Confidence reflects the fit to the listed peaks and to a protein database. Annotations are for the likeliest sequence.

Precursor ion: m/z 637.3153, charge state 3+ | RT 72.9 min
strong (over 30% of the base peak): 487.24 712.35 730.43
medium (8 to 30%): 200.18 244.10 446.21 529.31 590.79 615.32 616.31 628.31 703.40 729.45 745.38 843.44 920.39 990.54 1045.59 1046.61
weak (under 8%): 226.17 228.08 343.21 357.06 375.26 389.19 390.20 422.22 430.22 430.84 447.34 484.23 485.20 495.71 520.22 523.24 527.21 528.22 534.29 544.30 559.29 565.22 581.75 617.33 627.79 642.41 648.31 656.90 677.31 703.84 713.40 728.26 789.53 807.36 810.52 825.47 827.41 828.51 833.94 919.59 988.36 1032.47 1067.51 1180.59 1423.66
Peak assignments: 487.24 y5; 615.32 y6; 730.43 y7; 843.44 y8; 422.22 y8^2+; 990.54 y9; 495.71 y9^2+; 616.31 y11^2+; 833.94 y15^2+; 244.10 b2; 565.22 b5; 807.36 b7; 920.39 b8; 1067.51 b9; 534.29 b9^2+; 1180.59 b10; 590.79 b10^2+; 648.31 b11^2+; 1423.66 b12; 712.35 b12^2+; 226.17 b2-18; 389.19 b3-18; 446.21 b4-18; 581.75 b10-18^2+; 703.40 b12-18^2+; 447.34 b4-18 isotope
Rank 1: DKYGTNQLFLDQPSAGR
Confidence: 99%
Lower-ranked matches: -
Modifications: none
Molecular formula: C83H128N24O28
Calculated mass: 1908.9330 Da
Precursor mass error: -4.7 ppm
Intensity explained: 56%
Backbone bonds with an ion: 9 of 16
Measured neutral mass: 1908.924 Da

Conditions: The biological material was derived from Prymnesium parvum. Sample conditions: strain: 12B1; material: lyophilized cell pellet; extract: tryptic peptides (urea/SDS lysate). The protein sample was treated with trypsin for digestion. The mass spectrometer used was Orbitrap Fusion, with CID as the fragmentation method. Fragment tolerance: 0.5 m/z.